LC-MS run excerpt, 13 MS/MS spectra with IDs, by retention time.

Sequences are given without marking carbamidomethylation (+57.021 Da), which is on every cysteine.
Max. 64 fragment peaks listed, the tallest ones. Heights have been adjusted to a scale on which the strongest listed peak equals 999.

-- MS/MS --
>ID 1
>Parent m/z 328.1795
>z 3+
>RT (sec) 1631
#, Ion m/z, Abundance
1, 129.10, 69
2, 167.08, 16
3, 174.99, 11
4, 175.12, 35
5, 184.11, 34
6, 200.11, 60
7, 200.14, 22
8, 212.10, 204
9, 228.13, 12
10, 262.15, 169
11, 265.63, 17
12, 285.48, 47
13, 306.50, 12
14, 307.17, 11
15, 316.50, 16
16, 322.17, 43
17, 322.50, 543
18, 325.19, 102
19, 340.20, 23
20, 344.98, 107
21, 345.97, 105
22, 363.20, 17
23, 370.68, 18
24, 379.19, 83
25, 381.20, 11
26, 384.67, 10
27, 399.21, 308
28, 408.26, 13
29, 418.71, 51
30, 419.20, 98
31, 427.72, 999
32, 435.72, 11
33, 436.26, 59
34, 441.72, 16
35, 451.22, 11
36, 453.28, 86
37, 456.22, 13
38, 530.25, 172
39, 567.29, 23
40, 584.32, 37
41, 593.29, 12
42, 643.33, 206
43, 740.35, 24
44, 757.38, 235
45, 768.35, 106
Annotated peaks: 175.12 (y_1), 262.15 (y_2), 399.21 (y_3), 200.11 (y_3²⁺), 530.25 (y_4), 265.63 (y_4²⁺), 643.33 (y_5), 322.17 (y_5²⁺), 757.38 (y_6), 379.19 (y_6²⁺), 427.72 (y_7²⁺), 285.48 (y_7³⁺), 340.20 (b_3), 453.28 (b_4), 584.32 (b_5), 381.20 (y_3-H2O), 740.35 (y_6-NH3), 370.68 (y_6-NH3²⁺), 418.71 (y_7-H2O²⁺), 419.20 (y_7-NH3²⁺), 436.26 (b_4-NH3), 567.29 (b_5-NH3), 322.50 (prec-NH3³⁺), 184.11 (int. PN-CO), 200.14 (int. NL-CO), 212.10 (int. PN), 228.13 (int. NL), 325.19 (int. PNL), 456.22 (int. PNLM), 593.29 (int. PNLMH)
Rank 1: KPNLMHSR
ID confidence: 99%

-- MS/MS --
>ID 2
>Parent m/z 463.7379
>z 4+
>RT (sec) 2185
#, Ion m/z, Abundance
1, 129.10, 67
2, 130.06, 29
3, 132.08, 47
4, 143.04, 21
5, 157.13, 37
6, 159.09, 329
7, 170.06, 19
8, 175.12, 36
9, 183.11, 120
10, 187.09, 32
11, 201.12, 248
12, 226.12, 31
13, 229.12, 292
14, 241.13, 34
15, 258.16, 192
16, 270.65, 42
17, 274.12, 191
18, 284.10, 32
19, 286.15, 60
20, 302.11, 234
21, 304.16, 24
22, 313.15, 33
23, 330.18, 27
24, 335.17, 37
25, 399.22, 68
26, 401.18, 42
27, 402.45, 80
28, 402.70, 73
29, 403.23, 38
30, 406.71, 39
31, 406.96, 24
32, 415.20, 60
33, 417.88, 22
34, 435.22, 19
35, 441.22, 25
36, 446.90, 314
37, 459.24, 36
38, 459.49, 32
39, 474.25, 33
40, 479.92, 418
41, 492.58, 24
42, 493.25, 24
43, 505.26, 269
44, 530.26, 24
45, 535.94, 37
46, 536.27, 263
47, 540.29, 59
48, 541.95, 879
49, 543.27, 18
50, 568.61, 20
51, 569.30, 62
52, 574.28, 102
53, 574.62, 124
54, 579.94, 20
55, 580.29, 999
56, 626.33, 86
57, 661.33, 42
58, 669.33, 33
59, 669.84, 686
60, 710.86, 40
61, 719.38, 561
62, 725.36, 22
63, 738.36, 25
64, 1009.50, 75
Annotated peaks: 175.12 (y_1), 304.16 (y_2), 403.23 (y_3), 540.29 (y_4), 270.65 (y_4²⁺), 669.33 (y_5), 335.17 (y_5²⁺), 399.22 (y_6²⁺), 1009.50 (y_8), 505.26 (y_8²⁺), 569.30 (y_9²⁺), 626.33 (y_10²⁺), 417.88 (y_10³⁺), 669.84 (y_11²⁺), 446.90 (y_11³⁺), 719.38 (y_12²⁺), 479.92 (y_12³⁺), 541.95 (y_13³⁺), 406.71 (y_13⁴⁺), 580.29 (y_14³⁺), 229.12 (b_2), 415.20 (b_3), 725.36 (b_12²⁺), 286.15 (y_2-H2O), 661.33 (y_11-NH3²⁺), 710.86 (y_12-NH3²⁺), 201.12 (a_2), 459.24 (prec-H2O⁴⁺), 459.49 (prec-NH3⁴⁺), 274.12 (int. DW-CO), 302.11 (int. DW), 330.18 (int. SNK), 401.18 (int. DWV), 159.09 (immonium W), 406.96 (y_13⁴⁺ M+1)
Rank 1: LDWVSNKPDKEHVER
ID confidence: 99%

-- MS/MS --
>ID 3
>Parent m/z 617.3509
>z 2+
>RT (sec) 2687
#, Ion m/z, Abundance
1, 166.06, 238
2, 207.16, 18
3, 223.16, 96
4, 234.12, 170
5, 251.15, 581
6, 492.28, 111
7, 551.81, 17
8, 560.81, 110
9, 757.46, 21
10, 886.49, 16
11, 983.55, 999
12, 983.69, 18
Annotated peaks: 757.46 (y_6), 886.49 (y_7), 983.55 (y_8), 492.28 (y_8²⁺), 560.81 (y_9²⁺), 251.15 (b_2), 551.81 (y_9-H2O²⁺), 223.16 (a_2)
Rank 1: IHPEQVELLR
ID confidence: 90%

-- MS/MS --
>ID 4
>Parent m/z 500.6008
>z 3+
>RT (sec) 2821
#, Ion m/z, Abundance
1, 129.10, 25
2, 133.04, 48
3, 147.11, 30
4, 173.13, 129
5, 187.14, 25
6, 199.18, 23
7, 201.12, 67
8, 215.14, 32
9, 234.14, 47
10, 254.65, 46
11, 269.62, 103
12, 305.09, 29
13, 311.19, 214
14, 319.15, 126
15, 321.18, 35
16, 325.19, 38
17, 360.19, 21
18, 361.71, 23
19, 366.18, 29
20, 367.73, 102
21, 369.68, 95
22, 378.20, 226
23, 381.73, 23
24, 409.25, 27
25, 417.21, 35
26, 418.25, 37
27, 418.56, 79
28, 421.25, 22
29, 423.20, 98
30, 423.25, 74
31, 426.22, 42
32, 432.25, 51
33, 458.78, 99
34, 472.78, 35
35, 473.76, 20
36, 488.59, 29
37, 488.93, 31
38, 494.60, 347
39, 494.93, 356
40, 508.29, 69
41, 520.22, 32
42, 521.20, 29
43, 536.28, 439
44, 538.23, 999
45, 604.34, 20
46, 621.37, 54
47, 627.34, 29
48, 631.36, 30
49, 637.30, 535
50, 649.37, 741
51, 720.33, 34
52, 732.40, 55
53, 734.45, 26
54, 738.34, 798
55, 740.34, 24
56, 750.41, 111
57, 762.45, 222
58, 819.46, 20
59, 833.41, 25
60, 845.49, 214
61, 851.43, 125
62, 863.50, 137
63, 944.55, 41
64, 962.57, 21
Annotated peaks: 147.11 (y_1), 234.14 (y_2), 321.18 (y_3), 378.20 (y_4), 538.23 (y_5), 269.62 (y_5²⁺), 637.30 (y_6), 319.15 (y_6²⁺), 738.34 (y_7), 369.68 (y_7²⁺), 851.43 (y_8), 426.22 (y_8²⁺), 366.18 (b_3), 423.20 (b_4), 536.28 (b_5), 649.37 (b_6), 325.19 (b_6²⁺), 762.45 (b_7), 381.73 (b_7²⁺), 863.50 (b_8), 432.25 (b_8²⁺), 962.57 (b_9), 129.10 (y_1-H2O), 360.19 (y_4-H2O), 520.22 (y_5-H2O), 521.20 (y_5-NH3), 720.33 (y_7-H2O), 833.41 (y_8-H2O), 417.21 (y_8-H2O²⁺), 473.76 (y_9-H2O²⁺), 627.34 (y_12-H2O²⁺), 631.36 (b_6-H2O), 845.49 (b_8-H2O), 423.25 (b_8-H2O²⁺), 944.55 (b_9-H2O), 472.78 (b_9-H2O²⁺), 201.12 (a_2), 508.29 (a_5), 621.37 (a_6), 734.45 (a_7), 494.60 (prec-H2O³⁺), 187.14 (int. LT-CO), 215.14 (int. LT), 305.09 (int. CGS), 421.25 (int. HGII), 133.04 (immonium C(cam)), 494.93 (prec-H2O³⁺ M+1)
Rank 1: LDHGIILTVCGSSK
ID confidence: 99%

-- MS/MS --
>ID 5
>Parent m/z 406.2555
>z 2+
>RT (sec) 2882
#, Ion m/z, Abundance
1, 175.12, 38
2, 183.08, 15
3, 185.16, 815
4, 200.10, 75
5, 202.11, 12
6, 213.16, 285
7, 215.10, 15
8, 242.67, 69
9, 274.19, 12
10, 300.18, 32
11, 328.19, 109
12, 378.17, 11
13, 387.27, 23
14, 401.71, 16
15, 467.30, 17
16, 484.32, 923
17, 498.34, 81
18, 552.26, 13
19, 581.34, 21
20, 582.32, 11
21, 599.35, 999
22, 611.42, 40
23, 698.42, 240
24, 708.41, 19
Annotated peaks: 175.12 (y_1), 274.19 (y_2), 387.27 (y_3), 484.32 (y_4), 242.67 (y_4²⁺), 599.35 (y_5), 300.18 (y_5²⁺), 698.42 (y_6), 213.16 (b_2), 328.19 (b_3), 467.30 (y_4-NH3), 581.34 (y_5-H2O), 582.32 (y_5-NH3), 185.16 (a_2), 215.10 (int. VD)
Rank 1: LVDPLVR
ID confidence: 99%

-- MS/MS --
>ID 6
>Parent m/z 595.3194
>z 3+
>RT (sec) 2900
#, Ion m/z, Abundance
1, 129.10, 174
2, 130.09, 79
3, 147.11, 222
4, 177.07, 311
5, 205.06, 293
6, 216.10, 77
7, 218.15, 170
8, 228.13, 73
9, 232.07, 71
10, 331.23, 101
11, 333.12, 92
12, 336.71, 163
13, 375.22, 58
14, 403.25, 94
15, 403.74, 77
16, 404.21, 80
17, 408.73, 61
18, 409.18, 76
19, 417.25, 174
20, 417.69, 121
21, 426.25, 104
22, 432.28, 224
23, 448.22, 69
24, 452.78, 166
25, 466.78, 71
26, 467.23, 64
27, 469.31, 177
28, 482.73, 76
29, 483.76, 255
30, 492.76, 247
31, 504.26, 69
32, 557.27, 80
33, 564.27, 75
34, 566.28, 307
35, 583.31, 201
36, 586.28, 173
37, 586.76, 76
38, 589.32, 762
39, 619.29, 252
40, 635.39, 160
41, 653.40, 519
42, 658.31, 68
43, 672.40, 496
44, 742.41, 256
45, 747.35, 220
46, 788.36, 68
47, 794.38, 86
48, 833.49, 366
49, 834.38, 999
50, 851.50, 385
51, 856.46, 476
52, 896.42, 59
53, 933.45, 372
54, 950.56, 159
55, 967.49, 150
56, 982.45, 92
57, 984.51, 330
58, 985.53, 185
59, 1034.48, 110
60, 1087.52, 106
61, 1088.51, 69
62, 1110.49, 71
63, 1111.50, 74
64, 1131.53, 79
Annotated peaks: 147.11 (y_1), 375.22 (y_3), 504.26 (y_4), 619.29 (y_5), 747.35 (y_6), 834.38 (y_7), 417.69 (y_7²⁺), 933.45 (y_8), 467.23 (y_8²⁺), 1034.48 (y_9), 566.28 (y_10²⁺), 658.31 (y_12²⁺), 469.31 (b_4), 653.40 (b_6), 851.50 (b_8), 426.25 (b_8²⁺), 950.56 (b_9), 129.10 (y_1-H2O), 130.09 (y_1-NH3), 409.18 (y_7-NH3²⁺), 557.27 (y_10-H2O²⁺), 635.39 (b_6-H2O), 833.49 (b_8-H2O), 417.25 (b_8-H2O²⁺), 466.78 (b_9-H2O²⁺), 589.32 (prec-H2O³⁺), 216.10 (int. SQ), 228.13 (int. LN)
Rank 1: KLNLPSPTVSQDELDK
ID confidence: 99%

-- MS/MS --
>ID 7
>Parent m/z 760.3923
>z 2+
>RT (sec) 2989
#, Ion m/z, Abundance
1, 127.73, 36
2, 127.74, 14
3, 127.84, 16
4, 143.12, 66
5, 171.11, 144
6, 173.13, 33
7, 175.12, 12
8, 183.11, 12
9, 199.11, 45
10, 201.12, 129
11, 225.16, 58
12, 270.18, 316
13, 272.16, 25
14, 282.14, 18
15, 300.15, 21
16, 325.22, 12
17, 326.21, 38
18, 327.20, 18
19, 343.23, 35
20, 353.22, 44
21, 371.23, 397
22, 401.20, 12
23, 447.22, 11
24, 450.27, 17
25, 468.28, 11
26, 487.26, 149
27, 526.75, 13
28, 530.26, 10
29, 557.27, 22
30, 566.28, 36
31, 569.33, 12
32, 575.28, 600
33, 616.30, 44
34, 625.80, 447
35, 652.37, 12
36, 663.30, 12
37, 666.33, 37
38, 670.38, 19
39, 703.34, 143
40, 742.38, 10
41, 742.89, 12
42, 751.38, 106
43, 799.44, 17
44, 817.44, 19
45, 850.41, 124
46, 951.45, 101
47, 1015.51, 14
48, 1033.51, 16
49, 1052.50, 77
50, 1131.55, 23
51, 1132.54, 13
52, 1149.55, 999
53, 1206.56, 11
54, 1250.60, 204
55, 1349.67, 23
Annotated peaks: 175.12 (y_1), 487.26 (y_4), 616.30 (y_5), 703.34 (y_6), 850.41 (y_7), 951.45 (y_8), 1052.50 (y_9), 526.75 (y_9²⁺), 1149.55 (y_10), 575.28 (y_10²⁺), 1250.60 (y_11), 625.80 (y_11²⁺), 1349.67 (y_12), 171.11 (b_2), 270.18 (b_3), 371.23 (b_4), 468.28 (b_5), 569.33 (b_6), 670.38 (b_7), 817.44 (b_8), 1033.51 (b_10), 566.28 (y_10-H2O²⁺), 666.33 (y_12-H2O²⁺), 353.22 (b_4-H2O), 450.27 (b_5-H2O), 652.37 (b_7-H2O), 799.44 (b_8-H2O), 1015.51 (b_10-H2O), 143.12 (a_2), 343.23 (a_4), 751.38 (prec-H2O²⁺), 173.13 (int. VT-CO), 183.11 (int. VT-H2O), 199.11 (int. TP), 201.12 (int. VT), 282.14 (int. TPT-H2O), 300.15 (int. TPT), 401.20 (int. TPTT), 447.22 (int. PTTF), 663.30 (int. PTTFSE)
Rank 1: GLVTPTTFSEPSQR
ID confidence: 99%

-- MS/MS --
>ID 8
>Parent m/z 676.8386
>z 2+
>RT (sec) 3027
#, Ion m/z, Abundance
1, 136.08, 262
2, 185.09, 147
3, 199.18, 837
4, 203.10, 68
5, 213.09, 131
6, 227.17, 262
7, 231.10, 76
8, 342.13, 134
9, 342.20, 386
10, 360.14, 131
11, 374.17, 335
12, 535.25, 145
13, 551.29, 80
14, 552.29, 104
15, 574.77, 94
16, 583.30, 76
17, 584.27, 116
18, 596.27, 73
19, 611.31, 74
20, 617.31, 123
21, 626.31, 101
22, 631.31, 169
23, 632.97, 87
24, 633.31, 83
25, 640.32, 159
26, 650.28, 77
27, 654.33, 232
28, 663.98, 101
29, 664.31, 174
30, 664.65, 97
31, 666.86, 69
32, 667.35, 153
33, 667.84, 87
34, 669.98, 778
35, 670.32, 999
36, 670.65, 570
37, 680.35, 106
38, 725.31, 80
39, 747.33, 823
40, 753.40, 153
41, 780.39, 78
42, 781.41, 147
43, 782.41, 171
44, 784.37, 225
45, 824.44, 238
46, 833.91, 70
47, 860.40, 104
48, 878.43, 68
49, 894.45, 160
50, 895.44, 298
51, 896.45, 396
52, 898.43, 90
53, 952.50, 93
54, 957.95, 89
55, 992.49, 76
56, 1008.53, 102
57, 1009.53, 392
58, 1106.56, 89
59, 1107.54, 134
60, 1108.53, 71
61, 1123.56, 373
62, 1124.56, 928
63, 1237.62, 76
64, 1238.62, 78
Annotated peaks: 583.30 (y_4), 654.33 (y_5), 753.40 (y_6), 824.44 (y_7), 952.50 (y_8), 1009.53 (y_9), 992.49 (y_9-NH3)
Rank 1: AGNTGQAVAFFNR
ID confidence: 90%

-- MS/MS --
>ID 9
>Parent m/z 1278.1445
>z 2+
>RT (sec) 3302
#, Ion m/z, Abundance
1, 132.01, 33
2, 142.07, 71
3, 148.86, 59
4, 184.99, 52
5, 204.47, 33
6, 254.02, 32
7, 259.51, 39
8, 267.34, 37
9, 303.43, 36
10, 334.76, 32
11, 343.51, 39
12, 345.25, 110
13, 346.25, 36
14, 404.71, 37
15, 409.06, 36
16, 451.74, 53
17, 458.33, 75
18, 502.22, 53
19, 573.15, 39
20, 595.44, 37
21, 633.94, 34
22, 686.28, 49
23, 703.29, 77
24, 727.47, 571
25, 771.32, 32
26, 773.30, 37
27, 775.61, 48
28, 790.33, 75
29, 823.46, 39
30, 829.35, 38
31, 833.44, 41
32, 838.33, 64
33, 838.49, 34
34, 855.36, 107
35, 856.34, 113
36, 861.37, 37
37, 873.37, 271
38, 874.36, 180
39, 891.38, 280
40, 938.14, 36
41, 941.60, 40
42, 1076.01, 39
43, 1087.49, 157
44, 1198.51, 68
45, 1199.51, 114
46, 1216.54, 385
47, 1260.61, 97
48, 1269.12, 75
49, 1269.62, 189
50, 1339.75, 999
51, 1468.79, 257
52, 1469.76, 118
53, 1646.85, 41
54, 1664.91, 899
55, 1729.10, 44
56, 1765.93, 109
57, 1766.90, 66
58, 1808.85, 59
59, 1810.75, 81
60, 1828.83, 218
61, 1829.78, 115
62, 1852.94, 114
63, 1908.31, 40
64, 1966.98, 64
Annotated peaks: 345.25 (y_3), 458.33 (y_4), 727.47 (y_7), 941.60 (y_9), 1339.75 (y_13), 1468.79 (y_14), 1664.91 (y_16), 1765.93 (y_17), 502.22 (b_6), 703.29 (b_8), 790.33 (b_9), 891.38 (b_10), 1087.49 (b_12), 1216.54 (b_13), 1828.83 (b_19), 686.28 (b_8-NH3), 773.30 (b_9-NH3), 873.37 (b_10-H2O), 874.36 (b_10-NH3), 1199.51 (b_13-NH3), 1269.12 (prec-H2O²⁺), 1269.62 (prec-NH3²⁺)
Rank 1: AGSTANSNSTPVEPGEDTIPTAIVVK
ID confidence: 90%

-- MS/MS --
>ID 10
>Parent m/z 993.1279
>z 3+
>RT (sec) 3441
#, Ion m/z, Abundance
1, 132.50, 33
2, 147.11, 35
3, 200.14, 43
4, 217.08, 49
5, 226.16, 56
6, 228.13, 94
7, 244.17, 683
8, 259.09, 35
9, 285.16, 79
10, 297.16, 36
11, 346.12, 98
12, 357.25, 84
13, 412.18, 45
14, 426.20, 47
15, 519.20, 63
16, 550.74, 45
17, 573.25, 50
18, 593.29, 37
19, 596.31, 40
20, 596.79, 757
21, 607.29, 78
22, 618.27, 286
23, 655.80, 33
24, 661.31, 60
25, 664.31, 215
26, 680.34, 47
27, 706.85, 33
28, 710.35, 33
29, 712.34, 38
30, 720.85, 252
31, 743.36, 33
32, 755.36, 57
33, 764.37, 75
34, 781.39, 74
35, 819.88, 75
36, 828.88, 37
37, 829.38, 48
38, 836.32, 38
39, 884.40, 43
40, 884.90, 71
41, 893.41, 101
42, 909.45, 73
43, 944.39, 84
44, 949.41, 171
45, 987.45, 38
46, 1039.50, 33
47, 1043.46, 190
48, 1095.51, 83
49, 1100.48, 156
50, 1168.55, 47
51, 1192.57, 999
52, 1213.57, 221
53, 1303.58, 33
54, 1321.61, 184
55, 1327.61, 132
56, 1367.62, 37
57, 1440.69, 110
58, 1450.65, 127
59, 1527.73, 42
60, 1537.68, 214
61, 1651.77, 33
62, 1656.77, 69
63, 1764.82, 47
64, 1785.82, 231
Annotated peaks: 147.11 (y_1), 244.17 (y_2), 357.25 (y_3), 680.34 (y_5), 781.39 (y_6), 909.45 (y_7), 1095.51 (y_9), 1192.57 (y_10), 596.79 (y_10²⁺), 1321.61 (y_11), 661.31 (y_11²⁺), 1450.65 (y_12), 1537.68 (y_13), 1764.82 (y_15), 519.20 (b_4), 618.27 (b_5), 944.39 (b_8), 1043.46 (b_9), 1100.48 (b_10), 550.74 (b_10²⁺), 1213.57 (b_11), 607.29 (b_11²⁺), 1327.61 (b_12), 664.31 (b_12²⁺), 1440.69 (b_13), 720.85 (b_13²⁺), 1527.73 (b_14), 764.37 (b_14²⁺), 1656.77 (b_15), 828.88 (b_15²⁺), 1785.82 (b_16), 893.41 (b_16²⁺), 1367.62 (b_24²⁺), 226.16 (y_2-H2O), 655.80 (b_12-NH3²⁺), 712.34 (b_13-NH3²⁺), 755.36 (b_14-H2O²⁺), 819.88 (b_15-H2O²⁺), 884.40 (b_16-H2O²⁺), 884.90 (b_16-NH3²⁺), 987.45 (prec-NH3³⁺), 200.14 (int. IN-CO), 217.08 (int. SE), 228.13 (int. IN), 259.09 (int. EE), 285.16 (int. GIN), 346.12 (int. SEE), 412.18 (int. PGEQ), 426.20 (int. VPND), 596.31 (int. PNDVGI), 829.38 (b_15²⁺ M+1)
Rank 1: SYMHVPNDVGINLSEEPGEQTCYIPK
ID confidence: 99%

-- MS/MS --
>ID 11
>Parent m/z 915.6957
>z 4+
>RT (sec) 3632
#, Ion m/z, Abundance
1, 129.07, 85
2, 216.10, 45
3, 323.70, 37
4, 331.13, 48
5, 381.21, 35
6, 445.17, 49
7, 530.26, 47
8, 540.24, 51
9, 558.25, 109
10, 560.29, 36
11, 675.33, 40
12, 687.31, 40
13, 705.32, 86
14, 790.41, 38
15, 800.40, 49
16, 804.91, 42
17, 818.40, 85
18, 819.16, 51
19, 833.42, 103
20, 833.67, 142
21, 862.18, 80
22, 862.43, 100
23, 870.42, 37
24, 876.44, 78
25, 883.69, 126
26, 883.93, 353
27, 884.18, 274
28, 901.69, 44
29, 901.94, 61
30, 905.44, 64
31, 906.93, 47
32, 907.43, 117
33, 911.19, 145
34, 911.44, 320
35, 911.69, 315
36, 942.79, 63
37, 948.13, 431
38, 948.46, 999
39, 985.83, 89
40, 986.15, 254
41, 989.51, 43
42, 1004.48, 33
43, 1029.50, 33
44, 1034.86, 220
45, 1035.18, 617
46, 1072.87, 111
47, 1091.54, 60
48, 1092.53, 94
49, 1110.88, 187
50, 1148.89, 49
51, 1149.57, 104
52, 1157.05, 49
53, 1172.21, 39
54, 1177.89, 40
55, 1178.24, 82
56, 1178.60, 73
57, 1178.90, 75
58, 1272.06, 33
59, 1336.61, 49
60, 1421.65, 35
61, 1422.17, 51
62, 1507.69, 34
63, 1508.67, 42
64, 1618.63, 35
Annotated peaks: 323.70 (y_5²⁺), 381.21 (y_6²⁺), 876.44 (y_7), 989.51 (y_8), 948.13 (y_24³⁺), 985.83 (y_25³⁺), 1034.86 (y_26³⁺), 1091.54 (y_28³⁺), 1148.89 (y_30³⁺), 1177.89 (y_31³⁺), 129.07 (b_2), 216.10 (b_3), 331.13 (b_4), 445.17 (b_6), 558.25 (b_7), 705.32 (b_8), 818.40 (b_9), 1507.69 (b_28²⁺), 540.24 (b_7-H2O), 687.31 (b_8-H2O), 800.40 (b_9-H2O), 530.26 (a_7), 790.41 (a_9), 911.19 (prec-H2O⁴⁺), 911.44 (prec-NH3⁴⁺), 911.69 (prec-NH3⁴⁺ M+1), 948.46 (y_24³⁺ M+1)
Rank 1: GASDGGLFIPHSPNRFPGFDIETEELDDETLRK
ID confidence: 90%

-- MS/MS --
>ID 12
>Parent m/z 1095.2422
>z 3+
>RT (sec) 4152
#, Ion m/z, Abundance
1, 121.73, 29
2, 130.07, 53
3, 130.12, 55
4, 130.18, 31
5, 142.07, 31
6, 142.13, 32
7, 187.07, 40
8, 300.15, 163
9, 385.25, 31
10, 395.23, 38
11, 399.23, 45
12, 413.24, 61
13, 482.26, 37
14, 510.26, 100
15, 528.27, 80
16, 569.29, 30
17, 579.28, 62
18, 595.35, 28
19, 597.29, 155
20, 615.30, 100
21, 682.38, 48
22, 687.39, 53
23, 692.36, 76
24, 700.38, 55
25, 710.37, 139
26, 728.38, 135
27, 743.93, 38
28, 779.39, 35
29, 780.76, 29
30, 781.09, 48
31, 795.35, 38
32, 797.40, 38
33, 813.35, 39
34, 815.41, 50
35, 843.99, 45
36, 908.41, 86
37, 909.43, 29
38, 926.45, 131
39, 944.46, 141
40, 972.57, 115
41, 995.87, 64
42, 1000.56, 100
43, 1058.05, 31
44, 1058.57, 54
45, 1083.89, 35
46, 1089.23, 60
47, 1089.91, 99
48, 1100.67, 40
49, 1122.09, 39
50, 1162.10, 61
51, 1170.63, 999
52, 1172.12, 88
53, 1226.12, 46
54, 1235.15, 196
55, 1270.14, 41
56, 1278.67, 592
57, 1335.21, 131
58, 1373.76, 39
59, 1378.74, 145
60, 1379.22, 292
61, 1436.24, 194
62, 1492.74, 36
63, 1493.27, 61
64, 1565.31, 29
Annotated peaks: 972.57 (y_10), 1100.67 (y_11), 1373.76 (y_13), 687.39 (y_13²⁺), 743.93 (y_14²⁺), 843.99 (y_16²⁺), 1000.56 (y_19²⁺), 1170.63 (y_22²⁺), 1235.15 (y_23²⁺), 1278.67 (y_24²⁺), 1335.21 (y_25²⁺), 1378.74 (y_26²⁺), 1436.24 (y_27²⁺), 187.07 (b_2), 300.15 (b_3), 413.24 (b_4), 528.27 (b_5), 615.30 (b_6), 728.38 (b_7), 815.41 (b_8), 944.46 (b_9), 1162.10 (y_22-NH3²⁺), 1270.14 (y_24-NH3²⁺), 395.23 (b_4-H2O), 510.26 (b_5-H2O), 597.29 (b_6-H2O), 710.37 (b_7-H2O), 797.40 (b_8-H2O), 926.45 (b_9-H2O), 385.25 (a_4), 700.38 (a_7), 1089.23 (prec-H2O³⁺), 399.23 (int. GLLD)
Rank 1: EGLLDSISEPQDGQQSLLSWKPSGSVLATIK
ID confidence: 99%

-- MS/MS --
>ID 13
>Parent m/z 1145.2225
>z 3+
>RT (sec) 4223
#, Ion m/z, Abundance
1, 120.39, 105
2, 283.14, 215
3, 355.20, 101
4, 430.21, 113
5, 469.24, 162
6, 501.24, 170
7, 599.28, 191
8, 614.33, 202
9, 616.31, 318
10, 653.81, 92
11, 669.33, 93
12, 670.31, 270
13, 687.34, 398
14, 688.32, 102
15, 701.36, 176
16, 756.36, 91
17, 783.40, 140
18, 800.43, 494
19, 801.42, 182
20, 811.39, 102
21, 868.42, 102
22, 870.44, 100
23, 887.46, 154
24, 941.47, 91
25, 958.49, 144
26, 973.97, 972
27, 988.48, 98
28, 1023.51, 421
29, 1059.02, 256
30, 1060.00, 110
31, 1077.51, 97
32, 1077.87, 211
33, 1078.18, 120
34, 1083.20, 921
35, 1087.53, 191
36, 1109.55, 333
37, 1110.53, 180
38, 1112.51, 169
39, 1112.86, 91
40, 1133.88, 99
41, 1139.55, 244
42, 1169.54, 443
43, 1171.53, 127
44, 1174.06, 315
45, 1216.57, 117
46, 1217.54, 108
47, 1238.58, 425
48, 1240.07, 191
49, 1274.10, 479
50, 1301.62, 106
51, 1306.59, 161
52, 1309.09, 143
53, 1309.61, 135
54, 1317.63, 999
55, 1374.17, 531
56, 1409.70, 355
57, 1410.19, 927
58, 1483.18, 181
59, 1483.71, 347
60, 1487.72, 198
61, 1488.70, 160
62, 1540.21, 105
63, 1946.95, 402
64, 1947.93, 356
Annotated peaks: 1169.54 (y_10), 1306.59 (y_11), 653.81 (y_11²⁺), 811.39 (y_14²⁺), 1946.95 (y_17), 973.97 (y_17²⁺), 1023.51 (y_18²⁺), 1059.02 (y_19²⁺), 1109.55 (y_20²⁺), 1174.06 (y_21²⁺), 1238.58 (y_22²⁺), 1274.10 (y_23²⁺), 1374.17 (y_25²⁺), 1409.70 (y_26²⁺), 355.20 (b_4), 469.24 (b_5), 616.31 (b_6), 687.34 (b_7), 800.43 (b_8), 887.46 (b_9), 958.49 (b_10), 1087.53 (b_11), 1216.57 (b_12), 1317.63 (b_13), 1487.72 (b_15), 1309.09 (y_24-NH3²⁺), 599.28 (b_6-NH3), 669.33 (b_7-H2O), 670.31 (b_7-NH3), 783.40 (b_8-NH3), 870.44 (b_9-NH3), 941.47 (b_10-NH3), 1139.55 (prec-NH3³⁺), 283.14 (int. PAN), 430.21 (int. PANF), 501.24 (int. PANFA), 1410.19 (y_26²⁺ M+1)
Rank 1: VSPANFALSAEETAVPDIAMLHPESADFQTFK
ID confidence: 90%

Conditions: Source species: Schizosaccharomyces pombe. Cleavage enzyme: trypsin. Measured on LTQ Orbitrap Elite (HCD).